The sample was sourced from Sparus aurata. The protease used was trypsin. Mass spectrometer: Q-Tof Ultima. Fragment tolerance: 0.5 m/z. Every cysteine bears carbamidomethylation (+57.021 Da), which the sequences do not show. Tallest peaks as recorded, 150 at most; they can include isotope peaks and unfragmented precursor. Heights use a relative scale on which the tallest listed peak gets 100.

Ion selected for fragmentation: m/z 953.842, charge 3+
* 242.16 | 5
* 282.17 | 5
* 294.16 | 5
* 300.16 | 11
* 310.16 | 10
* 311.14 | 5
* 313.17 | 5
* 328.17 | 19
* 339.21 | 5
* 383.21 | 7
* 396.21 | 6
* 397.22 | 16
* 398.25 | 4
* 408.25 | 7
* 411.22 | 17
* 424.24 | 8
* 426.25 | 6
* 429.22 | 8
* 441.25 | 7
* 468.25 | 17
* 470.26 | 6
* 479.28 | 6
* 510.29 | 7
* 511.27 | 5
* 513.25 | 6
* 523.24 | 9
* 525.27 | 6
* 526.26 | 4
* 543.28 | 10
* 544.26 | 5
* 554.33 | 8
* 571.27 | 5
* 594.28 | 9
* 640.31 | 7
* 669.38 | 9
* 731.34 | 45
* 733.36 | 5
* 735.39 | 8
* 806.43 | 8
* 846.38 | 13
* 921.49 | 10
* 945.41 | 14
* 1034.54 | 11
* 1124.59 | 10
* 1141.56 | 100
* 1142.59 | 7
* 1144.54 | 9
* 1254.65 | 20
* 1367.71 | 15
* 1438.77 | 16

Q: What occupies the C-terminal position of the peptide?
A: Arginine, written R.

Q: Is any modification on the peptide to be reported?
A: Yes, the peptide carries dimethylation on the N-terminus.

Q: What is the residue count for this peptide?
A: Its length is 26 residues.

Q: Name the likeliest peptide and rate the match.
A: [+28.0313]-LWTGGPLADILQQALLPVVDHATCSR (fairly high)

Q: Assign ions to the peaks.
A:
* 300.16 = a2
* 310.16 = b2-H2O
* 328.17 = b2
* 411.22 = b3-H2O
* 429.22 = b3
* 468.25 = b4-H2O
* 470.26 = b9++
* 523.24 = y4
* 525.27 = b5-H2O
* 543.28 = b5
* 571.27 = y10++
* 594.28 = y5
* 640.31 = b6
* 731.34 = y6
* 735.39 = b7-H2O
* 806.43 = b8-H2O
* 846.38 = y7
* 921.49 = b9-H2O
* 945.41 = y8
* 1034.54 = b10-H2O
* 1124.59 = b21-H2O++ or y10-NH3
* 1141.56 = y10
* 1142.59 = y10 M+1
* 1254.65 = y11
* 1367.71 = y12
* 1438.77 = y13